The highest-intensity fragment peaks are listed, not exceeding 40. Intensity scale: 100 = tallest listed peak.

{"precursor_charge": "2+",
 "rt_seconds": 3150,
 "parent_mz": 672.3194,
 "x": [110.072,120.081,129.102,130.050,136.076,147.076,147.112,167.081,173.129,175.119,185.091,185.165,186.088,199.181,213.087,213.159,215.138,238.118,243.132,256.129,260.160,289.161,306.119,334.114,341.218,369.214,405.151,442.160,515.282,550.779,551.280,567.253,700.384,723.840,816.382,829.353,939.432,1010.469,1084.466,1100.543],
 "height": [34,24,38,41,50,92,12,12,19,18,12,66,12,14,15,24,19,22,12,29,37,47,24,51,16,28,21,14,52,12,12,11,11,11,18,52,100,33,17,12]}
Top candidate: C(cam)KDYYVPSALQ - 55%
Peak labels: 130.050 y1-NH3 | 136.076 imm(Y) | 147.076 y1 | 238.118 internal PSA-H2O | 243.132 y2-NH3 | 256.129 internal PSA | 260.160 y2 | 369.214 internal PSAL | 442.160 internal DYY | 515.282 y5 | 829.353 b6 | 1084.466 b9

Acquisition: The sample was prepared from Nasonia vitripennis. The peptides come from proteins digested with trypsin. Instrument used: Q Exactive HF.